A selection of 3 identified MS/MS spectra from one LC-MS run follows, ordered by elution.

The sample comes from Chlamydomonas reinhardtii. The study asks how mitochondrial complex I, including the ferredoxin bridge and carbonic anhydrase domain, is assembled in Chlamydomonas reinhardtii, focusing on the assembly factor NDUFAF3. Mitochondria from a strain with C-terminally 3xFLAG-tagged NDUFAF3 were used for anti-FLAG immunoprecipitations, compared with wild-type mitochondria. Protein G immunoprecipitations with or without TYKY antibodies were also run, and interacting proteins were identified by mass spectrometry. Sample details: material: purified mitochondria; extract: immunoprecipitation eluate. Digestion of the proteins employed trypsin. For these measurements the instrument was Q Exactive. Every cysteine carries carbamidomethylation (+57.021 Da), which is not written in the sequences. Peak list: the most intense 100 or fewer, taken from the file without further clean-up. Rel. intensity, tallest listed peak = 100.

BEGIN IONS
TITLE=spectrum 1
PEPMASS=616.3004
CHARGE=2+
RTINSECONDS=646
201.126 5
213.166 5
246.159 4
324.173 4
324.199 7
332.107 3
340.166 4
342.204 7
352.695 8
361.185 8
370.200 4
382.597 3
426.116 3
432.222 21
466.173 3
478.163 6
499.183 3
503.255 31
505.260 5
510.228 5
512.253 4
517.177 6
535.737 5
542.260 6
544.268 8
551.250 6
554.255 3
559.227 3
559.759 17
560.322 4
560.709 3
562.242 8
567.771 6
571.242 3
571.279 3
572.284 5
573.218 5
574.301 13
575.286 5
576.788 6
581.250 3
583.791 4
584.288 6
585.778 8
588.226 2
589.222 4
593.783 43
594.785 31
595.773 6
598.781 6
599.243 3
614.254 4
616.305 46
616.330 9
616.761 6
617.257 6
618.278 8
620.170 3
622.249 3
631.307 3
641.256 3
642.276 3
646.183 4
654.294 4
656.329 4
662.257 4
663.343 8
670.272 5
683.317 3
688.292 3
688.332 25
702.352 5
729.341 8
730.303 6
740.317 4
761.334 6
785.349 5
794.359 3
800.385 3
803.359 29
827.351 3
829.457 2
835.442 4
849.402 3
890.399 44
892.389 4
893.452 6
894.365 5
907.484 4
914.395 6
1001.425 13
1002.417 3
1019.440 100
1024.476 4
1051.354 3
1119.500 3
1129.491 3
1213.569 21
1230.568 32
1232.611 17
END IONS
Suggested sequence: LVESDNAAAADR
Reliability: almost certain, 99%
Peak assignments: 361.185 (y3); 432.222 (y4); 503.255 (y5); 574.301 (y6); 688.332 (y7); 803.359 (y8); 890.399 (y9); 1019.440 (y10); 510.228 (y10++); 559.759 (y11++); 342.204 (b3); 544.268 (b5); 729.341 (b7); 800.385 (b8); 785.349 (y8-H2O); 1001.425 (y10-H2O); 551.250 (y11-NH3++); 324.199 (b3-H2O); 616.305 (prec++)

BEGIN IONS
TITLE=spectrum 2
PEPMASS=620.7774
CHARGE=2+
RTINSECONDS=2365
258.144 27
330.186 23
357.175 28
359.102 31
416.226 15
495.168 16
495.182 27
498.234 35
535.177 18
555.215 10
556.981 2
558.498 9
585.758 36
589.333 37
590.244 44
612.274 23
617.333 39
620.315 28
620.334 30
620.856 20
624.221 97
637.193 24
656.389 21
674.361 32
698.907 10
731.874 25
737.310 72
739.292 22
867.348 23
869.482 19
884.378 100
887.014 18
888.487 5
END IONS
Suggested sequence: ADGLFLECCR
Reliability: highly likely, 90%
Peak assignments: 495.182 (y3); 624.221 (y4); 737.310 (y5); 884.378 (y6); 357.175 (b4); 617.333 (b6); 867.348 (y6-NH3); 589.333 (a6)

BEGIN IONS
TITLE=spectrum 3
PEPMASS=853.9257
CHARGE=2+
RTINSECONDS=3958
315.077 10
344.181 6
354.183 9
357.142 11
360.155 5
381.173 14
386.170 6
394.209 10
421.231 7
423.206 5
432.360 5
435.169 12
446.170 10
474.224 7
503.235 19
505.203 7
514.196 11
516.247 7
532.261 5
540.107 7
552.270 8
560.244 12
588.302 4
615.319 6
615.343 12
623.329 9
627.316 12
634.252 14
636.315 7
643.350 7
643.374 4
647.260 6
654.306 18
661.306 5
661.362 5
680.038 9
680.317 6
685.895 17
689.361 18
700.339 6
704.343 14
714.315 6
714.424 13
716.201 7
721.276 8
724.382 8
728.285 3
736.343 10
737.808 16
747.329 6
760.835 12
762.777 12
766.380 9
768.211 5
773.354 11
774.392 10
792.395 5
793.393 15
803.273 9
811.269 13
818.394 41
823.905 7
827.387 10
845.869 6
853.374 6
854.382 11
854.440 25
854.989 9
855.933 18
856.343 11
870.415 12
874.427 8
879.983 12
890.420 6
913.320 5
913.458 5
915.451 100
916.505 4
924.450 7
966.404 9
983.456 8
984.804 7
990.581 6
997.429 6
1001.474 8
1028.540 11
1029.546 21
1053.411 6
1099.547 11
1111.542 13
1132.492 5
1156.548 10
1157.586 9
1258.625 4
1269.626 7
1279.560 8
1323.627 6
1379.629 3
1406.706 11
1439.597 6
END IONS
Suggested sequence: MGLFTELPSPSDVSAR
Reliability: highly likely, 90%
Peak assignments: 818.394 (y8); 915.451 (y9); 1028.540 (y10); 1157.586 (y11); 1258.625 (y12); 792.395 (b7); 532.261 (b5-H2O); 661.306 (b6-H2O); 774.392 (b7-H2O)